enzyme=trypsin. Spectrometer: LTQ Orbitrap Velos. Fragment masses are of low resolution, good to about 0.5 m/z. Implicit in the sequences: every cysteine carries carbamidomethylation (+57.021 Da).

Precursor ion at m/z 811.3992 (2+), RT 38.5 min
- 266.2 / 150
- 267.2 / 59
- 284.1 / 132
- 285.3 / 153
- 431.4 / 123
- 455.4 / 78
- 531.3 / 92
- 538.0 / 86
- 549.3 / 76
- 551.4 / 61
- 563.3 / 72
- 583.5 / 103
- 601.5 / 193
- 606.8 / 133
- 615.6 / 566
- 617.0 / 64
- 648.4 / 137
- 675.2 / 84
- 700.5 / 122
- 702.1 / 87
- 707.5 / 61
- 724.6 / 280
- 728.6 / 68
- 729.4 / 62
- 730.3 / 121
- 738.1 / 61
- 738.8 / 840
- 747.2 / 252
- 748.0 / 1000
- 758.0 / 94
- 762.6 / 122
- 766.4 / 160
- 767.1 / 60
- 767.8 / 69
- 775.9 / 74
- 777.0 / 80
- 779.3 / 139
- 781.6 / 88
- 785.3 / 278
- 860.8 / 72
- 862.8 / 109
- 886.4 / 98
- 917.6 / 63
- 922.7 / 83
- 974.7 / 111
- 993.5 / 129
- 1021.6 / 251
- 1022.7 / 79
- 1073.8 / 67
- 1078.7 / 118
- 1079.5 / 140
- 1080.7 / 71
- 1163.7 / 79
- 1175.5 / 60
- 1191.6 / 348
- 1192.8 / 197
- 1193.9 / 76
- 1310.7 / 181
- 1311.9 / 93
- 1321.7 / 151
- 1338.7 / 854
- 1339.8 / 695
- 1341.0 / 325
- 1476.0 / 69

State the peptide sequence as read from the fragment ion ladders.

From precursor m/z 811.3992 and charge 2+, the neutral mass comes to 1620.784 Da.

y ions, from the C-terminus, starting at water plus a proton (19.018):
y2 284.1: +265.1 = a gap that may be H + K/Q (this step gives no order)
y3 431.4: +147.3 = F
y5 601.5: +170.1 = a gap that may be A + V, or G + L/I (this step gives no order)
y6 700.5: +99.0 = V
y7 860.8: +160.3 = C(+57.02)
y8 974.7: +113.9 = N
y9 1073.8: +99.1 = V
The whole peptide (MH+) lies 548.0 above the last y ion, matching a gap, left open

Beginning at a proton (1.007), read the b ions from the N-terminus:
b 549.3: +548.3 = a gap, left open
b 648.4: +99.1 = V
b 762.6: +114.2 = N
b 922.7: +160.1 = C(+57.02)
b 1021.6: +98.9 = V
b 1078.7: +57.1 = G
b 1191.6: +112.9 = L/I
b 1338.7: +147.1 = F
b 1476.0: +137.3 = H
From the end of the b ladder to the whole peptide (MH+, less water): 127.8 = K/Q

From these steps alone: [548.3 Da]VNCVGLFH(K/Q). Mass does not tell L from I, so L stands for either.

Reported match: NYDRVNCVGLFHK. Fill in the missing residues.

548.3: NYDR, 548.234 by calculation
Calculated mass 1620.783 Da; observed 1620.784 Da.

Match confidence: confident, 99%
Matched peaks:
266.2  y2-18
284.1  y2
431.4  y3
531.3  b4-18
549.3  b4
583.5  y5-18
601.5  y5
615.6  y10^2+
648.4  b5
700.5  y6
738.8  b12^2+
762.6  b6
860.8  y7
922.7  b7
974.7  y8
993.5  a8
1021.6  b8
1022.7  b8 M+1
1073.8  y9
1078.7  b9
1163.7  a10
1191.6  b10
1192.8  b10 M+1
1321.7  b11-17
1338.7  b11
1339.8  b11 M+1
1476.0  b12